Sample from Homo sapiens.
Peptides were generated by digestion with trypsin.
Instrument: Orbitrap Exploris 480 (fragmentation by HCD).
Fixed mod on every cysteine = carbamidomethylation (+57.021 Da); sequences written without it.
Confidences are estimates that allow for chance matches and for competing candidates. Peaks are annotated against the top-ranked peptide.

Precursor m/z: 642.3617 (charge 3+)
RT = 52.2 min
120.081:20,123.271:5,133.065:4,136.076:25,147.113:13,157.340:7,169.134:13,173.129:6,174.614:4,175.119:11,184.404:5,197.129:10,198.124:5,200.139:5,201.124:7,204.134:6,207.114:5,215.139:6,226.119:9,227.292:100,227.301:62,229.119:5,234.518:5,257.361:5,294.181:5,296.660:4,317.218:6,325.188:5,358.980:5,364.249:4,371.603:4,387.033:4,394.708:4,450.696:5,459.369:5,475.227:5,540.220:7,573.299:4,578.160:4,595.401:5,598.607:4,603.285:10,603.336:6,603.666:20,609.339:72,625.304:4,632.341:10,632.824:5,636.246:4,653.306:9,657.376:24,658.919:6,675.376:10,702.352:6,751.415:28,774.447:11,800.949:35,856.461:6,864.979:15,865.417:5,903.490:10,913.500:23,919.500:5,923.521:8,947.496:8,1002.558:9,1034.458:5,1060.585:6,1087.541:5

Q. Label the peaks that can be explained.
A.
609.339 y17^3
800.949 y15^2
751.415 y14^2
657.376 y12^2
913.500 y17^2
864.979 y16^2
147.113 y1
169.134 a2
774.447 y7
197.129 b2
675.376 y6
903.490 y8
1002.558 y9
923.521 b9
204.134 y2
317.218 y3
856.461 y16-NH3^2
325.188 b3

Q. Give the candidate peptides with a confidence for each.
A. VPQVSTPTLVEVSRN[+0.9840]LGK
Confidence: high, 98%